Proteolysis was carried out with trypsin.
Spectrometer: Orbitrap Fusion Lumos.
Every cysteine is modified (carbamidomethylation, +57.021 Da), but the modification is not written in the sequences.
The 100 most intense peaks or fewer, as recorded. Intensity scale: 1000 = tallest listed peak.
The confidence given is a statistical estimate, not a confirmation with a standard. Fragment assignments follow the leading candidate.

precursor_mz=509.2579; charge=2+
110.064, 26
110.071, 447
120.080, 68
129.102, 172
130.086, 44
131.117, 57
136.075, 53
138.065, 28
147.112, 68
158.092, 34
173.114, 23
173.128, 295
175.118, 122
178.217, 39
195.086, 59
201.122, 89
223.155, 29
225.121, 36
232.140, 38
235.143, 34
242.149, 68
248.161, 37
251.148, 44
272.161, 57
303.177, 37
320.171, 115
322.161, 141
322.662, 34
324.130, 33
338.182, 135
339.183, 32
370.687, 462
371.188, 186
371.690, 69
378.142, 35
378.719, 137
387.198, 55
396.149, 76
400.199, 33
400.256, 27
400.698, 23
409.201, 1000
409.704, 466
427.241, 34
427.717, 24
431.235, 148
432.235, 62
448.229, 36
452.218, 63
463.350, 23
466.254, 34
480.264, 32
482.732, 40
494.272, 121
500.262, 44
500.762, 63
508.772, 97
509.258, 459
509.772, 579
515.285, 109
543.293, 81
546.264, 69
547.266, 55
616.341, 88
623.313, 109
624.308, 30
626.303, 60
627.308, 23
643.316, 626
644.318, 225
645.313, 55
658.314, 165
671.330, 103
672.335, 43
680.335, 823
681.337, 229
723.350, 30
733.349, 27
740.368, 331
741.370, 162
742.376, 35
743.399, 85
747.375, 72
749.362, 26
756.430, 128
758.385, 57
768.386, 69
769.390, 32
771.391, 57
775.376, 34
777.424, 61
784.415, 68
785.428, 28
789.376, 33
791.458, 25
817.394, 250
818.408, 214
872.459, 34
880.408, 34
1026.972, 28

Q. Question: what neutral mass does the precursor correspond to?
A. Taking the proton mass 1.00728 off the m/z and then multiplying by 2 gives 1016.501 Da.

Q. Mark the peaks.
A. 175.118: y1 +R, 232.140: y2 +G, 494.272: y4 +YV, 623.313: y5 +E, 680.335: y6 +G, 817.394: y7 +H, 409.201: y7^2, 201.122: b2 +SL, 338.182: b3 +H, 158.092: y1-17, 400.199: y7-18^2, 320.171: b3-18, 173.128: a2, 509.258: precursor^2, 195.086: int(HG), 223.155: int(LH-28), 251.148: int(LH), 324.130: int(HGE), 110.071: H immonium, 136.075: Y immonium, 339.183: b3 iso1, 400.698: y7-18^2 iso1, 409.704: y7^2 iso1, 681.337: y6 iso1

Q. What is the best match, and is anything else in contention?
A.
1. SLHGEYVGR (0.99)

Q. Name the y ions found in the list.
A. y1, y2, y4, y5, y6 and y7.

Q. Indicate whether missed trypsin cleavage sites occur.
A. None.

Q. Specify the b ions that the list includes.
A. b2 and b3.